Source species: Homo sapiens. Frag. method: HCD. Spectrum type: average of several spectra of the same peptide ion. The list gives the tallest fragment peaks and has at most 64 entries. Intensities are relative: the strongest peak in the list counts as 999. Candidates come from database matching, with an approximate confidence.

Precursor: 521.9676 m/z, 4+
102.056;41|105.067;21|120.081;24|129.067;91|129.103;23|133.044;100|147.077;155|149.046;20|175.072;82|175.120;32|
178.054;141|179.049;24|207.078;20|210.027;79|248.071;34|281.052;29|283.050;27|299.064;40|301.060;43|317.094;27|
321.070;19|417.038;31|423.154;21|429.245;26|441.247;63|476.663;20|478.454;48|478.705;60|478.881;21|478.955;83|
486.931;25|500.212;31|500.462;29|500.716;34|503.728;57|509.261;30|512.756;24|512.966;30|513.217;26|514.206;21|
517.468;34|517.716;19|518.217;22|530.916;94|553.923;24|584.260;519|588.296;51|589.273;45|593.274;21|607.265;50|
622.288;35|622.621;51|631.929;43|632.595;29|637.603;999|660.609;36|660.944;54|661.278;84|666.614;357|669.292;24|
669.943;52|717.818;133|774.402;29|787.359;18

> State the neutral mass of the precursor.
2083.841 Da, i.e. (m/z − 1.00728) × 4.

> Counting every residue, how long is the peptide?
16 residues long.

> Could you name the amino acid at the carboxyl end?
Arginine [R].

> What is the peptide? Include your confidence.
SSC[Carbamidomethyl]C[Carbamidomethyl]RPC[Carbamidomethyl]C[Carbamidomethyl]C[Carbamidomethyl]LRPVC[Carbamidomethyl]GR
Estimated confidence: 0.99
Other possibilities: none

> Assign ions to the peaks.
mz,ion
584.260,y13+++
666.614,y15+++
147.077,a2
717.818,y11++
133.044,imm C(cam)
530.916,y12+++
478.955,y14++++ 2nd isotope
175.072,b2
478.705,y14++++ isotope
588.296,y5
478.454,y14++++
589.273,y9++
500.716,y15++++ 2nd isotope
517.468,precursor-H2O++++
248.071,internal-SC[Carbamidomethyl]
175.120,y1
500.212,y15++++
509.261,y8++
500.462,y15++++ isotope
317.094,b3-H2O
429.245,y7++
669.292,y10++
478.881,y11+++
321.070,internal-C[Carbamidomethyl]C[Carbamidomethyl]
517.716,precursor-NH3++++
787.359,y12-NH3++